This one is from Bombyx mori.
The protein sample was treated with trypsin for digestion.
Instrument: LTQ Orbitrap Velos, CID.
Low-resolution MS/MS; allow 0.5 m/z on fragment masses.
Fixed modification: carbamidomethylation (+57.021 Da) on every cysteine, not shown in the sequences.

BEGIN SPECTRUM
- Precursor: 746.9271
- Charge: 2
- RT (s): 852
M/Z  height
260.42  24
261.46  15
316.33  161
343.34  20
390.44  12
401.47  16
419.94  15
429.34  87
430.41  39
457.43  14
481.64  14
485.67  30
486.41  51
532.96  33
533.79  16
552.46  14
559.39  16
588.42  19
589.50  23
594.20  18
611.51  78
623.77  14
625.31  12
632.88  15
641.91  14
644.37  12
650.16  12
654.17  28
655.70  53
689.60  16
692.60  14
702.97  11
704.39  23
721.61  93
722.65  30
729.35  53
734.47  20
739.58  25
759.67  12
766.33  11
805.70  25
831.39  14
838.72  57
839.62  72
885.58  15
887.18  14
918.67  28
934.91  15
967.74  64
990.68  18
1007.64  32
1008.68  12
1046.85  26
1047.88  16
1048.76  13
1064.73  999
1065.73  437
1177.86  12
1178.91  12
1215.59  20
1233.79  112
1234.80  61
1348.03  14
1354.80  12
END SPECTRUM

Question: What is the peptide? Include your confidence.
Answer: SVEIPEVPRPEIK, 99%

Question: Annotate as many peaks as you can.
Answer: 1064.73 y9, 1065.73 y9 13C, 316.33 b3, 1233.79 b11, 721.61 y6-H2O, 429.34 b4, 967.74 y8, 1234.80 b11 13C, 838.72 y7, 486.41 y4, 532.96 y9++, 1007.64 b9, 654.17 y11++, 1046.85 y9-H2O, 739.58 y6, 260.42 y2, 589.50 y10++, 1047.88 y9-H2O 13C, 1008.68 b9 13C